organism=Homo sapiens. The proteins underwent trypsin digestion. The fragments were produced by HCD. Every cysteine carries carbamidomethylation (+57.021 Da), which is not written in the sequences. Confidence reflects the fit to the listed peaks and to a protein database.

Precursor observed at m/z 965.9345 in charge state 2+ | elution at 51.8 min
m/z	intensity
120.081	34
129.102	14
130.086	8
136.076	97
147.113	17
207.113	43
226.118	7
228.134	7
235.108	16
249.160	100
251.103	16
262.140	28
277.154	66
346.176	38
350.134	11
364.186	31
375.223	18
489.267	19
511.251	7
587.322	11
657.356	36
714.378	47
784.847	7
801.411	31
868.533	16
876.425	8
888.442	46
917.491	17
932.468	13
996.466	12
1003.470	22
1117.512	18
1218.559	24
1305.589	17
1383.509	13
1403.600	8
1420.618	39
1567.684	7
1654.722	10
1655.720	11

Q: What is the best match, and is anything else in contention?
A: IYSFN(+0.98)STNDSSGPANLDK
Posterior probability: 99%

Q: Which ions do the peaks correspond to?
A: 120.081 imm(F), 129.102 y1-H2O, 130.086 y1-NH3, 136.076 imm(Y), 147.113 y1, 207.113 int SF-CO, 226.118 int GPA, 228.134 int NL, 235.108 int SF, 249.160 a2, 251.103 int YS, 262.140 y2, 277.154 b2, 346.176 b3-H2O, 350.134 int SFN(+0.98), 364.186 b3, 375.223 y3, 489.267 y4, 511.251 b4, 657.356 y6, 714.378 y7, 801.411 y8, 888.442 y9, 1003.470 y10, 1117.512 y11, 1218.559 y12, 1305.589 y13, 1403.600 y14-NH3, 1420.618 y14, 1567.684 y15, 1654.722 y16, 1655.720 y16 isotope

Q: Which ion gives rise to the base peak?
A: m/z 249.160 corresponds to a2, i.e. the first 2 residues (IY), charge 1+, minus CO.

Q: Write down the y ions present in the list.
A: y1, y2, y3, y4, y6, y7, y8, y9, y10, y11, y12, y13, y14, y15 and y16.

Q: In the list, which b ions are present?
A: b2, b3 and b4.

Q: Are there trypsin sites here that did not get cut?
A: No missed cleavages.